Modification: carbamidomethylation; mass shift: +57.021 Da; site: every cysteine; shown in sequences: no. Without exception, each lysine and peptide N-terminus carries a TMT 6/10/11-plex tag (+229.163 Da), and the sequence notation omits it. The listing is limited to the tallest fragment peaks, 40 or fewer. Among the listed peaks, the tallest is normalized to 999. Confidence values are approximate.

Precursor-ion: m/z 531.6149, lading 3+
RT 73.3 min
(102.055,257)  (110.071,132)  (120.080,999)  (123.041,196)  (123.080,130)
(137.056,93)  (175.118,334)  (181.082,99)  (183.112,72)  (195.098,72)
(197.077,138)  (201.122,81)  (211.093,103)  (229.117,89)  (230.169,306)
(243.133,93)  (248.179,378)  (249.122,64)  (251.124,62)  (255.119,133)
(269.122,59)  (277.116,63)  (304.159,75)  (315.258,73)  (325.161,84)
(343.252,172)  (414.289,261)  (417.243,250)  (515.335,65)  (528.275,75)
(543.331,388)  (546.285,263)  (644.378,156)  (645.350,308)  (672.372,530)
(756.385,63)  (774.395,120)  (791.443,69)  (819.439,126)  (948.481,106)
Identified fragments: 102.06 = E immonium, 120.08 = F immonium, 175.12 = y1, 201.12 = internal EV-CO, 229.12 = internal EV, 230.17 = whole tag, 243.13 = internal EL, 249.12 = internal EF-CO, 277.12 = internal EF, 304.16 = y2, 315.26 = a1, 343.25 = b1, 414.29 = b2, 417.24 = y3, 515.34 = a3, 528.28 = y4-H2O, 543.33 = b3, 546.29 = y4, 644.38 = a4, 645.35 = y5, 672.37 = b4, 756.39 = y6-H2O, 774.40 = y6, 791.44 = a5, 819.44 = b5, 948.48 = b6
Hits:
- IAEEFEVELER (0.99)
Mods: only the fixed ones
Error: -4.2 ppm
Intensity explained: 75%
Bonds covered: 10 of 10
Observed mass: 1591.823 Da
Stretches of unproven order: none

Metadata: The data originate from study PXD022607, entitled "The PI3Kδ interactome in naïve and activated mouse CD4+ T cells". Source organism: Mus musculus. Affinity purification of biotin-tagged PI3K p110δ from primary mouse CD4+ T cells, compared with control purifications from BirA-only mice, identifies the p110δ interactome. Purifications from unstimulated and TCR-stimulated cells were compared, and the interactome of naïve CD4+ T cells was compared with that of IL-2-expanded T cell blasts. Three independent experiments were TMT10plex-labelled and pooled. Proteins were proteolysed with trypsin. Acquisition: HCD on Q Exactive Plus.